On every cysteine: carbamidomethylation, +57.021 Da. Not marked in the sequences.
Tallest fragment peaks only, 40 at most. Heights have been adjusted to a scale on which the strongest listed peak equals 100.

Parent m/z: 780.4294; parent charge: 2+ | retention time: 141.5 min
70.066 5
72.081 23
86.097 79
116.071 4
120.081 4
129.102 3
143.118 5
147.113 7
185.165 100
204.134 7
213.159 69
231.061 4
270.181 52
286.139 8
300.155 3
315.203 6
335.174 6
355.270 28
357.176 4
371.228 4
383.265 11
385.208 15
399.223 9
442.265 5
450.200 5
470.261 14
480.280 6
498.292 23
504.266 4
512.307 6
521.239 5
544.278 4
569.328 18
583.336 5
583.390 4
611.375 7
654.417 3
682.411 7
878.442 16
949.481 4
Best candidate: IVGLDLAPIFADMGK [0.99]
Molecular formula: C72H118N16O20S
Theoretical neutral mass: 1558.8429 Da
Matched intensity: 86%
Cleavages seen: 11 of 14
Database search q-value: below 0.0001
Organism: Cryptococcus neoformans
Precursor neutral mass: 1558.844 Da
Fragment assignments:
- 147.113: y1
- 204.134: y2
- 335.174: y3
- 450.200: y4
- 521.239: y5
- 878.442: y8
- 949.481: y9
- 213.159: b2
- 270.181: b3
- 383.265: b4
- 498.292: b5
- 611.375: b6
- 682.411: b7
- 129.102: y1-H2O
- 480.280: b5-H2O
- 185.165: a2
- 355.270: a4
- 654.417: a7
- 286.139: internal GLD
- 300.155: internal DLA
- 385.208: internal VGLD
- 399.223: internal GLDL
- 544.278: internal PIFAD
- 70.066: immonium P
- 72.081: immonium V
- 86.097: immonium L/I
- 120.081: immonium F

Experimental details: Source species: Cryptococcus neoformans VNI. The proteins were cleaved with trypsin. Data acquired on Q Exactive HF.